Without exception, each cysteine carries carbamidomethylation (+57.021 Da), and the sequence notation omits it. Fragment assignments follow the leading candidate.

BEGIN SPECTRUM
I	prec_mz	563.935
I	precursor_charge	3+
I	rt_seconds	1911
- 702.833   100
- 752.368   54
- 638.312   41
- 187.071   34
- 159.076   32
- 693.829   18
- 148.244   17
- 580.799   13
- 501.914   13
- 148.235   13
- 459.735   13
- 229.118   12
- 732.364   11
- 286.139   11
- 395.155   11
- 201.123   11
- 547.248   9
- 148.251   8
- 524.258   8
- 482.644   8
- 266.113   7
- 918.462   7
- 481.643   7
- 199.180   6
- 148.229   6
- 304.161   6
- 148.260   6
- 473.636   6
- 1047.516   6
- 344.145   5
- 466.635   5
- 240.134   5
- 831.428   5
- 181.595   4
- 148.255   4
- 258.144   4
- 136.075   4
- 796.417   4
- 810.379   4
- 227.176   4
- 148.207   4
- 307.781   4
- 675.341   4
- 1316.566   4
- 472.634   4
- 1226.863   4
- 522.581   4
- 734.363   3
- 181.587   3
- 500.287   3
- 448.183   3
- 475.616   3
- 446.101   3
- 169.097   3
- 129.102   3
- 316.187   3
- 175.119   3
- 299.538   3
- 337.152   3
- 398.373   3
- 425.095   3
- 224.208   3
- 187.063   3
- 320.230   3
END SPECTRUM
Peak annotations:
* 159.076 = a2
* 175.119 = y1
* 187.071 = b2
* 201.123 = internal VE-CO
* 229.118 = internal VE
* 258.144 = a3
* 286.139 = b3
* 304.161 = y2
* 344.145 = internal VED
* 459.735 = y9++
* 501.914 = y14+++
* 524.258 = y10++
* 547.248 = y5
* 580.799 = y11++
* 638.312 = y12++
* 675.341 = y6
* 693.829 = b14++
* 702.833 = y13++
* 732.364 = y7
* 752.368 = y14++
* 831.428 = y8
* 918.462 = y9
* 1047.516 = y10
Top candidate: DAVEDLESVGKGGEER (almost certain, 99%)
Mods: none | Formula: C68H112N20O30 | Cleavages seen: 12 of 15 | Species: Homo sapiens | Measured neutral mass: 1688.783 Da | Residues whose order the peaks leave open: D1-A2, G12-E14

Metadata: Digestion: trypsin. Measured on Orbitrap Eclipse.